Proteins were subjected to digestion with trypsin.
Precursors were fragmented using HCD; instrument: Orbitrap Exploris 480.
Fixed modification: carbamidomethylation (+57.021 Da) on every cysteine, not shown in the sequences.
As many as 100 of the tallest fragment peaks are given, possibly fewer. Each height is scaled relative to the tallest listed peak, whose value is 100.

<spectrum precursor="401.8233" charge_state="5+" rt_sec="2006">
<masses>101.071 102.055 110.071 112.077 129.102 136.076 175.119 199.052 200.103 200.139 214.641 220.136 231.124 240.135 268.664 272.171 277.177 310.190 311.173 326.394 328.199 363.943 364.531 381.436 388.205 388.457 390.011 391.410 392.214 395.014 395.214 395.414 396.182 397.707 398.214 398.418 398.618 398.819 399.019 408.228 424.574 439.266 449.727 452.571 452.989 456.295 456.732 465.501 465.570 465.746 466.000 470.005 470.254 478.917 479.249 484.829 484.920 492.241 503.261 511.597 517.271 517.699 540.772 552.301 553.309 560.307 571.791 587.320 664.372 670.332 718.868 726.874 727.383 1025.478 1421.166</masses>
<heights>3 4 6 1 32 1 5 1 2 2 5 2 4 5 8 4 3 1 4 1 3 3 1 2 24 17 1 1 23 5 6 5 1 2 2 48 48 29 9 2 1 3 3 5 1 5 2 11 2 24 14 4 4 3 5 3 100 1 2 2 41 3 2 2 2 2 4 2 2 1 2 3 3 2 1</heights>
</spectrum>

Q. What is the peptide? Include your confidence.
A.
#1 KQAKPPGRPFGGPSGDRPR [99%]

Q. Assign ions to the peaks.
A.
immonium Q 101.071
y1 175.119
internal-QA 200.103
internal-AK 200.139
y3(2+) 214.641
b4-NH3(2+) 220.136
b2-NH3 240.135
b5-NH3(2+) 268.664
y2 272.171
b5(2+) 277.177
b3-H2O 310.190
b3-NH3 311.173
b3 328.199
parent-H2O(5+) 398.214
parent-NH3(5+) 398.418
parent-NH3(5+) isotope 398.618
parent-NH3(5+) 2nd isotope 398.819
parent-NH3(5+) 3rd isotope 399.019
b4-NH3 439.266
y9(2+) 449.727
y13(3+) 452.571
b4 456.295
y14(3+) 484.920
y15(3+) 517.271
y11(2+) 571.791
y6-NH3 670.332
y14(2+) 726.874